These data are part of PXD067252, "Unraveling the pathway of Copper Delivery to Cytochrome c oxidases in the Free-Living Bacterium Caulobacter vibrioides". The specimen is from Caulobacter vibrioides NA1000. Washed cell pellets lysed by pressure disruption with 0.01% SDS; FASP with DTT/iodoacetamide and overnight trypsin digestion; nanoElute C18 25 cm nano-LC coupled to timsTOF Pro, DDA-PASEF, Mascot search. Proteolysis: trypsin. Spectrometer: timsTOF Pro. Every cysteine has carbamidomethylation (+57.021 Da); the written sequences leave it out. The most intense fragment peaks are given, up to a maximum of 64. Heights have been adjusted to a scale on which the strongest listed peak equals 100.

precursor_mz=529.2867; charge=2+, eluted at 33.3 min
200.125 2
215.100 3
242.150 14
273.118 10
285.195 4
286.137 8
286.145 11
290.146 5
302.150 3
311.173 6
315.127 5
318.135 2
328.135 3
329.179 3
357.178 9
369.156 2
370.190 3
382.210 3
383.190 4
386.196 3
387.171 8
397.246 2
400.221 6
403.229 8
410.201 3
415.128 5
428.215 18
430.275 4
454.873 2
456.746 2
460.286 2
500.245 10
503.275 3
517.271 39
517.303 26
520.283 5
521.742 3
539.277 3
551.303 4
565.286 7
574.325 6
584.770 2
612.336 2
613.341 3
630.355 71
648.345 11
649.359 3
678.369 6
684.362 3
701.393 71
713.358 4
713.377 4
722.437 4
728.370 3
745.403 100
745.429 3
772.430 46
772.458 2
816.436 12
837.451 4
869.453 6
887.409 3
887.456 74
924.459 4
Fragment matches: 290.146: y(2) +DR | 403.229: y(3) +I | 517.271: y(4) +N | 630.355: y(5) +L | 701.393: y(6) +A | 772.430: y(7) +A | 887.456: y(8) +D | 286.137: b(3) +GLD | 357.178: b(4) +A | 428.215: b(5) +A | 273.118: y(2)-NH3 | 500.245: y(4)-NH3 | 684.362: y(6)-NH3 | 869.453: y(8)-H2O | 410.201: b(5)-H2O | 329.179: a(4) | 400.221: a(5) | 520.283: precursor-H2O²⁺
Putative IDs: {"GLDAALNIDR": 0.99}
Mods: none
Chemical formula: C44H76N14O16
Theoretical neutral mass: 1056.5564 Da
Explained intensity: 55%
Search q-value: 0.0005
Protein: HATPase superfamily protein (CCNA_01083, A0A0H3C7A1)
Location: 506-515
Taxon: Caulobacter vibrioides
Observed mass: 1056.559 Da
Residues the ladder does not order: G1-L2, D9-R10